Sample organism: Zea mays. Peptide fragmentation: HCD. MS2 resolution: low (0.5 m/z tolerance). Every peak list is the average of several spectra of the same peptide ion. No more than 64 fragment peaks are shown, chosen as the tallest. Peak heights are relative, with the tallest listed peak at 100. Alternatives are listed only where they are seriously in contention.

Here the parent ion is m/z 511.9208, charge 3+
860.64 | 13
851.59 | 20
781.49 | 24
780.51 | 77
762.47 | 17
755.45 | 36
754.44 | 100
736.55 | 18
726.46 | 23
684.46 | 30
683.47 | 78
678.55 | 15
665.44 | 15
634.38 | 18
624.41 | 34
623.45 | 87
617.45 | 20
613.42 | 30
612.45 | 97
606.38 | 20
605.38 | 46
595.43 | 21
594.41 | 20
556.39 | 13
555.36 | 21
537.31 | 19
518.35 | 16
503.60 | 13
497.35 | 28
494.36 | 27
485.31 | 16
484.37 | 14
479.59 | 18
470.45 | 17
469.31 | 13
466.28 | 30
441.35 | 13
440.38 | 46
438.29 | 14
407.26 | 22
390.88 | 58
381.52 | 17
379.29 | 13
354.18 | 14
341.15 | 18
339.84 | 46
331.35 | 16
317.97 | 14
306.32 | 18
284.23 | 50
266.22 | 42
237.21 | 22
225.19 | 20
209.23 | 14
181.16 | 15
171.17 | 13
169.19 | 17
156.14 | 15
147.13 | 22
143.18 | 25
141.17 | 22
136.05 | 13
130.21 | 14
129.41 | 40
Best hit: GIVHSEMPAGDGVHK, very high, 99%
Chemical formula: C65H104N20O21S
Monoisotopic mass: 1532.7406 Da
Residues whose order the peaks leave open: G1-I2, V3-H4, G12-V13
Annotated peaks:
a2 143.18
y1 147.13
b2 171.17
y2-H2O 266.22
y2 284.23
a4 379.29
y8^2 390.88
b4 407.26
y4 440.38
y4 13C 441.35
b5 494.36
y5 555.36
y6-H2O 594.41
a6 or y6-NH3 595.43
b6-H2O 605.38
b6-H2O 13C 606.38
y6 612.45
y6 13C 613.42
b6 623.45
b6 13C 624.41
y7 683.47
y7 13C 684.46
b7 754.44
b7 13C 755.45
y8 780.51
y8 13C 781.49
b8 851.59